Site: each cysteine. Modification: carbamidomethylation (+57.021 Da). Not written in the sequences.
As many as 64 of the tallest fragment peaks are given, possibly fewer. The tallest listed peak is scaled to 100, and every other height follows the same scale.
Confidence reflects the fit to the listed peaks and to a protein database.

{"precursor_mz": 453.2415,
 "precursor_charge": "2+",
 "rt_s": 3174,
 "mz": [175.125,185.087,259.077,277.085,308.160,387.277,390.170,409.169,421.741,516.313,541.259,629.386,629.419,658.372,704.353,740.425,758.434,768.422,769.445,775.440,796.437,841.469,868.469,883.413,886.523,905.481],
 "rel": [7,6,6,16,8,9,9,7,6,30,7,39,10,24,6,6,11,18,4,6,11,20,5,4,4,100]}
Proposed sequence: M(ox)ELEVLR - very strong
Theoretical neutral mass: 904.4688 Da | Error: -0.4 ppm | Bond coverage: 4 of 6 | Protein: Xaa-Pro dipeptidase (D915_003212, A0A4E0RIJ6) | Location: 205-211 | Taxon: Fasciola hepatica | Neutral mass: 904.468 Da | Residues the ladder does not order: V5-R7
Interpreted peaks: 629.386 [y5] | 516.313 [y4] | 277.085 [b2] | 758.434 [y6] | 390.170 [b3] | 387.277 [y3] | 259.077 [b2-18] | 740.425 [y6-18]

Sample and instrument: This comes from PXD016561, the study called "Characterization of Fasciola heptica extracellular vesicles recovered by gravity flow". The material is from Fasciola hepatica. Conditions of this sample: material: extracellular vesicles from excretory-secretory products; time: adult stage, 5 h culture; extract: gravity flow dialysis isolation. Cleaved with trypsin.